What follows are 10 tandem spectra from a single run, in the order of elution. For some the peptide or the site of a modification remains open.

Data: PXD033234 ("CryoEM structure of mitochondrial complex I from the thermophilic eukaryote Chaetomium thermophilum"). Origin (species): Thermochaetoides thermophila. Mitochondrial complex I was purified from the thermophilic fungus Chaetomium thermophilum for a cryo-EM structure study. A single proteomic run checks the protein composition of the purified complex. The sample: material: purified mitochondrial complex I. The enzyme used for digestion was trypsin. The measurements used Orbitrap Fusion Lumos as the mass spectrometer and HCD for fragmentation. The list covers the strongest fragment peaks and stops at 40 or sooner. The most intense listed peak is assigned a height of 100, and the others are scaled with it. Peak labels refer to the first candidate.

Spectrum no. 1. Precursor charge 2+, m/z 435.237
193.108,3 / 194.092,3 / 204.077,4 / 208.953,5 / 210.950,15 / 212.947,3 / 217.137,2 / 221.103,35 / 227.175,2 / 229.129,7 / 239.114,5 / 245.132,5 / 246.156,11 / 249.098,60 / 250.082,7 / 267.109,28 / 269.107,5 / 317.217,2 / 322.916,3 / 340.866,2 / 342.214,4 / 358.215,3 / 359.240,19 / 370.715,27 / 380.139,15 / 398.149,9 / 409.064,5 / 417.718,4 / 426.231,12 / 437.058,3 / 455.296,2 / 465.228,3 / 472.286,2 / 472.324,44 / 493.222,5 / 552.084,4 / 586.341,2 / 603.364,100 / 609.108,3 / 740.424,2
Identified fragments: 603.364 y5+, 249.098 b2-H2O+, 472.324 y4+, 267.109 b2+, 370.715 y6++, 359.240 y3+, 380.139 b3-H2O+, 426.231 precursor-H2O++, 246.156 y2+, 398.149 b3+, 229.129 y2-NH3+, 239.114 a2+, 269.107 int(HM), 245.132 int(ML), 493.222 b4-H2O+, 342.214 y3-NH3+, 358.215 int(MLL), 586.341 y5-NH3+, 455.296 y4-NH3+, 217.137 int(ML-CO), 740.424 y6+, 227.175 int(LL)
Best match: EHMLLAR, probability 0.99
Explained intensity: 78%; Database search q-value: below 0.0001; Protein match: Elongation factor Tu (CTHT_0065730, G0SGB5); Neutral mass: 868.459 Da

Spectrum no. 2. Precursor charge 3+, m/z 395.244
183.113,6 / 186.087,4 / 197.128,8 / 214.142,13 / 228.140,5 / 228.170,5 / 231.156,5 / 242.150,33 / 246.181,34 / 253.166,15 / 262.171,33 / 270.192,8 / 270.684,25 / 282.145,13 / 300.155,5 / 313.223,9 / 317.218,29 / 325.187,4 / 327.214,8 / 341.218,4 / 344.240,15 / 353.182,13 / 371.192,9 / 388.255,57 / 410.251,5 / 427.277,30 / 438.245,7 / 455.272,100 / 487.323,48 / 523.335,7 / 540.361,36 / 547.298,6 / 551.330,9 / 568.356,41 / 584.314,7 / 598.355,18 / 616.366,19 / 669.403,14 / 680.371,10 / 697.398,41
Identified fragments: 455.272 b4+, 388.255 y4+, 487.323 y5+, 697.398 b6+, 568.356 b5+, 540.361 a5+, 246.181 y2+, 242.150 int(QL), 427.277 a4+, 317.218 y3+, 616.366 y6+, 598.355 y6-H2O+, 253.166 b2-NH3+, 669.403 a6+, 282.145 int(EVA-H2O), 353.182 int(QLE-H2O), 680.371 b6-NH3+, 551.330 b5-NH3+, 371.192 int(QLE), 327.214 b3+, 270.192 b2+, 438.245 b4-NH3+, 228.170 y2-H2O+, 300.155 int(EVA), 228.140 b4++, 341.218 int(VAAV), 186.087 int(GQ)
Best match: LRGQLEVAAVK, probability 0.99
Explained intensity: 81%; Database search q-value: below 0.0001; Protein match: Mitochondrial heat shock protein 60-like protein (CTHT_0006080, G0RYB3); Neutral mass: 1182.710 Da

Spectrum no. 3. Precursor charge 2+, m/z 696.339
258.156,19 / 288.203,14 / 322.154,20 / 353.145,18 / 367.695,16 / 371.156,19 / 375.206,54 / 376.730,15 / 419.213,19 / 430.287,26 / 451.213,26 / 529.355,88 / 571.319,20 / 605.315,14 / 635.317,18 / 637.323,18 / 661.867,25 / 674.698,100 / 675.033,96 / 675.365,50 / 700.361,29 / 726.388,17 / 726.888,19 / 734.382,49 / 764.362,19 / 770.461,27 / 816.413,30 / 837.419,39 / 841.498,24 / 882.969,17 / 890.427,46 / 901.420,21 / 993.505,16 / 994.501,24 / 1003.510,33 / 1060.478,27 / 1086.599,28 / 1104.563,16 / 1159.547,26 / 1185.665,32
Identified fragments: 375.206 y3+, 890.427 y8+, 1003.510 y9+, 371.156 b4-H2O+, 1104.563 y10+
Best match: ADTTIDEASLPMK, probability 0.90
Explained intensity: 14%; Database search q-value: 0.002; Protein match: serine--tRNA ligase (CTHT_0007410, G0RYP4); Neutral mass: 1390.663 Da

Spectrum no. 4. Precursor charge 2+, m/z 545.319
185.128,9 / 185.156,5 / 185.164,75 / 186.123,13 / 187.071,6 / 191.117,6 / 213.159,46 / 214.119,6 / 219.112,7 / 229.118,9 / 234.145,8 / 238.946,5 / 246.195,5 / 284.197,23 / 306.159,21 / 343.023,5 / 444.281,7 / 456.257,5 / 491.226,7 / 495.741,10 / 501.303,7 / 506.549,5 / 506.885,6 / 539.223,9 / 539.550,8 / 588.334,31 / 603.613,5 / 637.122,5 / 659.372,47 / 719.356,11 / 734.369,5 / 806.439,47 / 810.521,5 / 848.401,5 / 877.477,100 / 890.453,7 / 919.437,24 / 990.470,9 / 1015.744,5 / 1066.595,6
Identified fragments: 877.477 y9+, 185.164 a2+, 659.372 y7+, 806.439 y8+, 213.159 b2+, 588.334 y6+, 284.197 b3+, 185.128 int(LA), 234.145 y2+, 501.303 y5+, 444.281 y4+, 219.112 int(AF), 191.117 int(AF-CO)
Best match: VLAFASGPISK, probability 0.99
Explained intensity: 66%; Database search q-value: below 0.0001; Protein match: P-type Ca(2+) transporter (CTHT_0056630, G0SCB5); Neutral mass: 1088.623 Da

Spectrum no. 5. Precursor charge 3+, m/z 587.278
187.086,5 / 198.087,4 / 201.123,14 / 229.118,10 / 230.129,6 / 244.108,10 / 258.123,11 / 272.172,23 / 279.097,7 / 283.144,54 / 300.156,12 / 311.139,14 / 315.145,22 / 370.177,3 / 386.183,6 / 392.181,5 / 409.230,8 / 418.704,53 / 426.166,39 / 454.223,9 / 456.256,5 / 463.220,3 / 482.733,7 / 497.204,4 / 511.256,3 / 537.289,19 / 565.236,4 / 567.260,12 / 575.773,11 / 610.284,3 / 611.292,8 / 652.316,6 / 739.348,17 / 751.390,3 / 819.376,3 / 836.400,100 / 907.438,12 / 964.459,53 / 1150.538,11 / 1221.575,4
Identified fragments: 836.400 y7+, 283.144 a2+, 418.704 y7++, 964.459 y9+, 426.166 b3+, 272.172 y2+, 315.145 int(AWG), 537.289 y4+, 739.348 y6+, 311.139 b2+, 201.123 int(DI-CO), 907.438 y8+, 300.156 int(DIA), 567.260 y10-NH3++, 258.123 int(AW), 575.773 y10++, 1150.538 y10+, 244.108 int(WG), 229.118 int(DI), 454.223 y8++, 409.230 y3+, 611.292 y11++, 279.097 int(YD), 482.733 y9++, 652.316 y5+, 230.129 int(AW-CO), 386.183 int(AWGA), 392.181 int(YDI), 565.236 int(PSDQH), 1221.575 y11+, 463.220 int(YDIA), 819.376 y7-NH3+, 370.177 y6++, 610.284 b5+
Best match: FYDIAWGAPSDQHPR, probability 0.99
Explained intensity: 96%; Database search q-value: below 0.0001; Protein match: Protein transport protein SEC31 (CTHT_0002660, G0RZE3); Neutral mass: 1758.812 Da

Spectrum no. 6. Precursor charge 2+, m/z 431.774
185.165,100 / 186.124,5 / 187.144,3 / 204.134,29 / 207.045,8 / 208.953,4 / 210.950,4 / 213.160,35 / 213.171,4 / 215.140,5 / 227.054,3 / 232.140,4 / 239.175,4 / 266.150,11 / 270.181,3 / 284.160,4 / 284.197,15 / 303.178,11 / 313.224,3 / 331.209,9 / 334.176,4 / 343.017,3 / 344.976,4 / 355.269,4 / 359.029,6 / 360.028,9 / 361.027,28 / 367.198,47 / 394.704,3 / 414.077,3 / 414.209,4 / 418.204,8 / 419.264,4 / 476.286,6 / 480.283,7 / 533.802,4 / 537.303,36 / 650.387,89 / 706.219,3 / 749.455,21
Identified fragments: 185.165 a2+, 650.387 y6+, 367.198 y3+, 537.303 y5+, 213.160 b2+, 204.134 y2+, 749.455 y7+, 284.197 int(LGL), 480.283 y4+, 186.124 y2-H2O+, 334.176 int(GLY), 270.181 int(VLG)
Best match: IVLGLYGK, probability 0.99
Explained intensity: 70%; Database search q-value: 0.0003; Protein match: Peptidyl-prolyl cis-trans isomerase (CTHT_0027920, G0S7F1); Neutral mass: 861.533 Da

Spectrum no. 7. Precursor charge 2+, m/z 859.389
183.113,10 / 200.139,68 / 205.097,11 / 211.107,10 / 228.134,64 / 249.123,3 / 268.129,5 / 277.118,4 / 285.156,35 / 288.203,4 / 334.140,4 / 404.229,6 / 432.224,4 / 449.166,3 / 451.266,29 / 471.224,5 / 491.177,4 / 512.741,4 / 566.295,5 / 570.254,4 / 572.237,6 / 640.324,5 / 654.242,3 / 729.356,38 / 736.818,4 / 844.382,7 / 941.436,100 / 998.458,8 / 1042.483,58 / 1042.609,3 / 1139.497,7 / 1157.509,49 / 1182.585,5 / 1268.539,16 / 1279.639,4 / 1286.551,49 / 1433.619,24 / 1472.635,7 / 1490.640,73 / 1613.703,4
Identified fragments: 941.436 y7+, 1490.640 y12+, 200.139 a2+, 228.134 b2+, 1042.483 y8+, 1157.509 y9+, 1286.551 y10+, 729.356 y5+, 285.156 b3+, 451.266 y3+, 1433.619 y11+, 1268.539 y10-H2O+, 205.097 int(GF), 211.107 b2-NH3+, 844.382 y6+, 1139.497 y9-H2O+, 1472.635 y12-H2O+, 404.229 a4+, 566.295 y4+, 268.129 b3-NH3+, 471.224 y7++, 491.177 int(PDYD), 334.140 int(GFE), 288.203 y2+, 432.224 b4+, 277.118 int(FE), 736.818 y12-H2O++, 570.254 y9-H2O++, 512.741 y8-H2O++, 249.123 int(FE-CO), 654.242 int(PDYDY), 449.166 int(GFED)
Best match: NLGFEDTPDYDYLR, probability 0.99
Explained intensity: 94%; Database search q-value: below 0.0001; Protein match: non-specific serine/threonine protein kinase (CTHT_0045140, G0S9A6); Neutral mass: 1716.763 Da

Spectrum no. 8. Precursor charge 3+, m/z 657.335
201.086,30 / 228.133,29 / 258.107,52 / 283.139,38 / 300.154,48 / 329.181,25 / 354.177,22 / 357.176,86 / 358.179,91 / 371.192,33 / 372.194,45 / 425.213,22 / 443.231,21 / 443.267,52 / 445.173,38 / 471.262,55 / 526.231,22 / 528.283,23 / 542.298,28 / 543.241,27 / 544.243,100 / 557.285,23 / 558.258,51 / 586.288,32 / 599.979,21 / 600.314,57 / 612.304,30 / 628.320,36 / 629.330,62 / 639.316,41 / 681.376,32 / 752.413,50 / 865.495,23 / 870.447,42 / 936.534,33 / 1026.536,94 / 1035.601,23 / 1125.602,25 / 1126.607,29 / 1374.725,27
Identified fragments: 752.413 y8+, 936.534 y10+, 681.376 y7+, 1035.601 y11+, 865.495 y9+
Best match: MGFNDQEIVALAGAHALGR, probability 0.90
Explained intensity: 10%; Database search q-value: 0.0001; Protein match: Peroxidase (CTHT_0054130, G0SBM7); Neutral mass: 1968.983 Da

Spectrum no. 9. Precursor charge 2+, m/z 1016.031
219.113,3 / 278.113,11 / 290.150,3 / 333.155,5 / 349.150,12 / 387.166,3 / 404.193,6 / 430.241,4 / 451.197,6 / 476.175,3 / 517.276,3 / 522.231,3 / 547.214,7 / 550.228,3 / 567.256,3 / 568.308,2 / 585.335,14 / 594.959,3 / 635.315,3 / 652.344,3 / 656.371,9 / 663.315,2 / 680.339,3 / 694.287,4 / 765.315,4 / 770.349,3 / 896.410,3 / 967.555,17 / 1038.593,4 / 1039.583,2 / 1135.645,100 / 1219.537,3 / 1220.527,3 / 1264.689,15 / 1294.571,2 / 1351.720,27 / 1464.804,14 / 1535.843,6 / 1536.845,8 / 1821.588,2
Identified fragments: 1135.645 y11+, 1351.720 y13+, 967.555 y9+, 1264.689 y12+, 585.335 y5+, 1464.804 y14+, 349.150 b3+, 278.113 b2+, 656.371 y6+, 1536.845 y15+ M+1, 404.193 int(NAFA), 1535.843 y15+, 333.155 int(NAF), 1038.593 y10+, 219.113 int(AF), 567.256 b5+, 550.228 b5-NH3+, 680.339 b6+, 896.410 b8+, 652.344 a6+, 290.150 int(AFA), 568.308 y5-NH3+, 663.315 b6-NH3+
Best match: YNAFALSEPAPTLAPAIER, probability 0.99
Explained intensity: 83%; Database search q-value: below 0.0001; Protein match: mRNA-capping enzyme subunit alpha (CTHT_0023020, G0S4P1); Neutral mass: 2030.047 Da

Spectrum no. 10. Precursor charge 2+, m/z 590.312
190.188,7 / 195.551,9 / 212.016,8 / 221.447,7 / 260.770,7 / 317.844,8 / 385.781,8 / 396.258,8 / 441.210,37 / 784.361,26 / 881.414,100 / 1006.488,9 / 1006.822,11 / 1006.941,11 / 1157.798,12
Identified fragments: 881.414 y7+, 441.210 y7++, 784.361 y6+, 396.258 b4+
Best match: GIKPPGYYER, probability 0.60
Neutral mass: 1178.609 Da